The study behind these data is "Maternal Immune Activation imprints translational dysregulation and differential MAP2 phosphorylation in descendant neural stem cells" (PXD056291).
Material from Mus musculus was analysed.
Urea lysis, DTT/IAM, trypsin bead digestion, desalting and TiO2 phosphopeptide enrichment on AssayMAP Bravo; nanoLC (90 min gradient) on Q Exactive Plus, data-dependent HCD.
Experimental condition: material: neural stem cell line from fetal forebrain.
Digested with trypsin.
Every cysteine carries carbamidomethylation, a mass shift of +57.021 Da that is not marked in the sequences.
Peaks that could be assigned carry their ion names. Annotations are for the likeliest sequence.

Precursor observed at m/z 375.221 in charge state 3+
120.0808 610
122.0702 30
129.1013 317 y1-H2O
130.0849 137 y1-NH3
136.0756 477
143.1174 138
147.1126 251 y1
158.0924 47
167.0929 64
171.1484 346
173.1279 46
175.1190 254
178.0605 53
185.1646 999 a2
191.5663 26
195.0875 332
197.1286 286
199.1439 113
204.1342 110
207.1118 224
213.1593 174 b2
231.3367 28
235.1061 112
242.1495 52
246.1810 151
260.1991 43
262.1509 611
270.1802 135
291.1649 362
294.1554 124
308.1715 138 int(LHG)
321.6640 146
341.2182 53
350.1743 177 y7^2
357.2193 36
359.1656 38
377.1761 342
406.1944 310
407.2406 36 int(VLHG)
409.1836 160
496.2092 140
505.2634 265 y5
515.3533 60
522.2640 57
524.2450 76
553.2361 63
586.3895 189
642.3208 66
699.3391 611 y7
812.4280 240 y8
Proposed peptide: VLVLHGGVSDK
Conf.: highly likely
Could also be: VLVLGHGVSDK (less likely)
Mods: none
Chemical formula: C50H86N14O15
Calculated mass: 1122.6397 Da
Intensity explained: 34%
Bonds covered: 5 of 10
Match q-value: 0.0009
From protein: Serine/threonine-protein phosphatase with EF-hands 2 (Ppef2, O35385)
Precursor neutral mass: 1122.641 Da